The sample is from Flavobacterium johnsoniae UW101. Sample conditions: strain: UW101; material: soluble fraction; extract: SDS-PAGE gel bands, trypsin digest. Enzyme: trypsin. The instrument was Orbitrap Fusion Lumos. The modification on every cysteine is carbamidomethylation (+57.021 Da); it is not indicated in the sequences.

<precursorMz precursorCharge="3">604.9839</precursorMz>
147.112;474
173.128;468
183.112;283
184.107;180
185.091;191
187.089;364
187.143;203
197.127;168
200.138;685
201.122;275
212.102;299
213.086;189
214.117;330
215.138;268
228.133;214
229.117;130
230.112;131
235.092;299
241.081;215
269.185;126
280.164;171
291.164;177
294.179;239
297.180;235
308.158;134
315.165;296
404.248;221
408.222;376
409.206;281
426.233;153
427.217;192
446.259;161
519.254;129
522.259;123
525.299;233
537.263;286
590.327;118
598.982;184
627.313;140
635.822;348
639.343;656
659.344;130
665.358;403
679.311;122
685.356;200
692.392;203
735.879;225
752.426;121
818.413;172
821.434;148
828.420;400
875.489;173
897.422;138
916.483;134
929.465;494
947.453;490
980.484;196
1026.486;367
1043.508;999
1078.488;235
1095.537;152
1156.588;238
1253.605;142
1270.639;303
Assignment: QTLTVNINTYKENFK
Match confidence: confident
Formula: C81H129N21O26
Share of listed intensity explained: 68%
Bonds covered: 13 of 14
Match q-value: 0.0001
Source protein: Peptidase family M16 domain protein (Fjoh_2253, A5FHP1)
Protein positions: 572-586
Residues whose order the peaks leave open: Q1-T2
Ions assigned:
147.112;474 "y1"
173.128;468 "int(TV-CO)"
183.112;283 "int(TV-H2O)"
184.107;180 "n/a"
185.091;191 "n/a"
187.089;364 "n/a"
187.143;203 "int(TL-CO)"
197.127;168 "int(TL-H2O)"
200.138;685 "int(NI-CO)"
201.122;275 "int(TV)"
212.102;299 "b2-H2O"
213.086;189 "b2-NH3"
214.117;330 "int(VN)"
215.138;268 "int(TL)"
228.133;214 "int(NI)"
229.117;130 "n/a"
230.112;131 "b2"
235.092;299 "n/a"
241.081;215 "n/a"
269.185;126 "n/a"
280.164;171 "n/a"
291.164;177 "n/a"
294.179;239 "y2"
297.180;235 "n/a"
308.158;134 "n/a"
315.165;296 "int(TVN)"
404.248;221 "n/a"
408.222;376 "y3"
409.206;281 "n/a"
426.233;153 "b4-H2O"
427.217;192 "b4-NH3"
446.259;161 "n/a"
519.254;129 "y4-H2O"
522.259;123 "y8++"
525.299;233 "b5-H2O"
537.263;286 "y4"
590.327;118 "n/a"
598.982;184 "precursor-H2O+++"
627.313;140 "y10-NH3++"
635.822;348 "y10++"
639.343;656 "b6-H2O"
659.344;130 "n/a"
665.358;403 "y5"
679.311;122 "n/a"
685.356;200 "y11++"
692.392;203 "n/a"
735.879;225 "y12++"
752.426;121 "b7-H2O"
818.413;172 "n/a"
821.434;148 "n/a"
828.420;400 "y6"
875.489;173 "n/a"
897.422;138 "n/a"
916.483;134 "n/a"
929.465;494 "y7"
947.453;490 "n/a"
980.484;196 "n/a"
1026.486;367 "y8-NH3"
1043.508;999 "y8"
1078.488;235 "n/a"
1095.537;152 "n/a"
1156.588;238 "y9"
1253.605;142 "y10-NH3"
1270.639;303 "y10"